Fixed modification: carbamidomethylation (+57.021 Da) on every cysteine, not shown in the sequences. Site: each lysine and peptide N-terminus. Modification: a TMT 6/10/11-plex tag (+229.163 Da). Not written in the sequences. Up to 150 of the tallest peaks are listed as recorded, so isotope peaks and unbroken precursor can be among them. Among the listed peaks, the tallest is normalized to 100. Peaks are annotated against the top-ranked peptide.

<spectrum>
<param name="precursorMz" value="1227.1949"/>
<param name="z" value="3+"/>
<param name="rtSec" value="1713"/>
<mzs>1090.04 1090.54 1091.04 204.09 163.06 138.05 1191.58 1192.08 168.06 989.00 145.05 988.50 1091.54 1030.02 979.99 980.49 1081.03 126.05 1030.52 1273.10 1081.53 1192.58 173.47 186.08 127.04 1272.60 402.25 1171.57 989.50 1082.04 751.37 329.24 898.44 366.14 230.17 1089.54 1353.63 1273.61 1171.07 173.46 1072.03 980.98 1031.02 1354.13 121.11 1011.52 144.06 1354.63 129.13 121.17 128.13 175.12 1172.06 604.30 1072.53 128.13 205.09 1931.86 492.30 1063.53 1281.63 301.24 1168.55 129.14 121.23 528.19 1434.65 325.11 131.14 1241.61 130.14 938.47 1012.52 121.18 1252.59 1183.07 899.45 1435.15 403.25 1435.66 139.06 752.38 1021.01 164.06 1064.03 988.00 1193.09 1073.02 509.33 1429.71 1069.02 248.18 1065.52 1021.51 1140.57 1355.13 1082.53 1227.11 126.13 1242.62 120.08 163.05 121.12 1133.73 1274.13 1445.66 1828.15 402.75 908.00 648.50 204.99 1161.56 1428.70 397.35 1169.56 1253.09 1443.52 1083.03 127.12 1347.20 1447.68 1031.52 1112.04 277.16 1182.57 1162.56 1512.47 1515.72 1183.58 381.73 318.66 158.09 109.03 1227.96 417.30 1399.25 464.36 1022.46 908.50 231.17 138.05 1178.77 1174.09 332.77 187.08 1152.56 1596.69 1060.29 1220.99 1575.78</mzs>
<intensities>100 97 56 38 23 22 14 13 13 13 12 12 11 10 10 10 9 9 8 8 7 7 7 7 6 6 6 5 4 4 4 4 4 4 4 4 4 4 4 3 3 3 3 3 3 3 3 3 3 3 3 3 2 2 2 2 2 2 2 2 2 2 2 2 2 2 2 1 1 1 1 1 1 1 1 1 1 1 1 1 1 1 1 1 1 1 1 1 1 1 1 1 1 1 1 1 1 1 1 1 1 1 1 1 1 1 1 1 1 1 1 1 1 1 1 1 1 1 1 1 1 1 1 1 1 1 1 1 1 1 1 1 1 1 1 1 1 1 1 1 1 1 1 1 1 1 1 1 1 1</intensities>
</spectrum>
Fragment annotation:
| m/z | ion |
|---|---|
| 175.12 | y1 |
| 402.25 | y3 |
| 604.30 | y5 |
| 751.37 | y6 |
| 898.44 | y7 |
| 1011.52 | y8 |
| 1140.57 | y9 |
| 1241.61 | y10 |
| 329.24 | b1 |
| 492.30 | b2 |
| 1353.63 | y11-17 |
| 301.24 | a1 |
| 138.05 | HexNAc fragment oxonium |
| 144.06 | HexNAc fragment oxonium |
| 168.06 | HexNAc-2H2O oxonium |
| 186.08 | HexNAc-H2O oxonium |
| 204.09 | HexNAc oxonium |
| 366.14 | HexHexNAc oxonium |
| 528.19 | Hex2HexNAc oxonium |
| 988.50 | Y0^2 |
| 1090.04 | Y1^2 |
| 1191.58 | Y2^2 |
| 1272.60 | Y3^2 |
| 1434.65 | Y5^2 |
| 230.17 | cleaved tag |
| 126.13 | tag reporter |
| 127.12 | tag reporter |
| 128.13 | tag reporter |
| 128.13 | tag reporter |
| 129.13 | tag reporter |
| 129.14 | tag reporter |
| 130.14 | tag reporter |
| 131.14 | tag reporter |
| 139.06 | HexNAc fragment oxonium 13C |
| 187.08 | HexNAc-H2O oxonium 13C |
| 205.09 | HexNAc oxonium 13C |
| 231.17 | cleaved tag 13C |
| 403.25 | y3 13C |
| 752.38 | y6 13C |
| 899.45 | y7 13C |
| 989.00 | Y0^2 13C |
| 989.50 | Y0^2 13C2 |
| 1012.52 | y8 13C |
| 1090.54 | Y1^2 13C |
| 1091.04 | Y1^2 13C2 |
| 1091.54 | Y1^2 13C3 |
| 1192.08 | Y2^2 13C |
| 1192.58 | Y2^2 13C2 |
| 1193.09 | Y2^2 13C3 |
| 1242.62 | y10 13C |
| 1273.10 | Y3^2 13C |
| 1273.61 | Y3^2 13C2 |
| 1354.63 | y11-17 13C |
| 1435.15 | Y5^2 13C |
Assignment: VYN[Glycan:HexNAc2Hex8]ETELFFSDNLR with an M+1 precursor
Probability correct: 0.90
Theoretical neutral mass: 3677.5703 Da
Explained intensity: 69%
Cleavages seen: 10 of 13
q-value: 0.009
Source protein: Hydrolase-like protein (CTHT_0049390, G0SB94)
Protein positions: 81-94
Protein's organism: Chaetomium thermophilum
Precursor neutral mass: 3678.563 Da (M+1 peak)
Stretches of unproven order: N3-E4, S10-D11, N12-L13

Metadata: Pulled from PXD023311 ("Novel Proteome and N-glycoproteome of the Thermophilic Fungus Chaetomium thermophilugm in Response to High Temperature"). The sample under study is from Thermochaetoides thermophila. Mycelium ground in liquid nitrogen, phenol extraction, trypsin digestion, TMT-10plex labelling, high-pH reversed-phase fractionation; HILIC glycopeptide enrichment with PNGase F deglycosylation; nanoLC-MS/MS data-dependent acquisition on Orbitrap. Cleavage enzyme: trypsin. Fragmentation was carried out by HCD, with Q Exactive Plus as the instrument.